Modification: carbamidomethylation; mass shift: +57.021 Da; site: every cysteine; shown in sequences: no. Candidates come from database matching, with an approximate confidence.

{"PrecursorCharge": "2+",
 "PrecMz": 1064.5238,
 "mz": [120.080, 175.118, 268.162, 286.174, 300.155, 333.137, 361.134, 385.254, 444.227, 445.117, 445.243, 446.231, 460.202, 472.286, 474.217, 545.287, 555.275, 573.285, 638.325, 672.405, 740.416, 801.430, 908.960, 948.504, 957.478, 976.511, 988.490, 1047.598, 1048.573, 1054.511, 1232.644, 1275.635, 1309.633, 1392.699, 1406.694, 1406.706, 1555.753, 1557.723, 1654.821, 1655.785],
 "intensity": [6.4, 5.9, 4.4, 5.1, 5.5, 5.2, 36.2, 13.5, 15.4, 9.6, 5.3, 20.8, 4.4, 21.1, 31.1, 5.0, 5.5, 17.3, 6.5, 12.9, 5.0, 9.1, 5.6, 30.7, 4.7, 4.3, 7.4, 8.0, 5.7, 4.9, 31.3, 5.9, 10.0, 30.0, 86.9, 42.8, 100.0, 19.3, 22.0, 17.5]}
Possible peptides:
1. SSGEIVYCGQVFEK[+72.0211]SPLR, probability 75%
2. none of these, probability 25%
Interpreted peaks: 120.080 immonium F, 175.118 y1+, 300.155 internal GEI, 333.137 a4+, 361.134 b4+, 385.254 y3+, 472.286 y4+, 474.217 b5+, 545.287 a6+, 555.275 b6-H2O+, 573.285 b6+, 672.405 y5+, 948.504 y7+, 1232.644 y10+, 1392.699 y11+, 1555.753 y12+, 1654.821 y13+

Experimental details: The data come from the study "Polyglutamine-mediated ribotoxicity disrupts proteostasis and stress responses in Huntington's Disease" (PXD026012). Species in the dataset: Homo sapiens and Mus musculus. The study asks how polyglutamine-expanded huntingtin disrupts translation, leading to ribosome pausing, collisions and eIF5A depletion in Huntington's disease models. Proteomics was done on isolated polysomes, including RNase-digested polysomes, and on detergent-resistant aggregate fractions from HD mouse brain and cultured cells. Polysome or detergent-resistant aggregate proteins precipitated with methanol-chloroform, reduced, alkylated and trypsin digested in urea. Peptides were separated by nanoLC on a C18 EASY-Spray column and analysed by data-dependent MS/MS on a Q Exactive Plus or Orbitrap Elite. Experimental condition: method: HCD, Orbitrap MS/MS peak list (MaxQuant). Proteins were subjected to digestion with trypsin. Charge deconvolution was applied to those fragments whose charge was readable.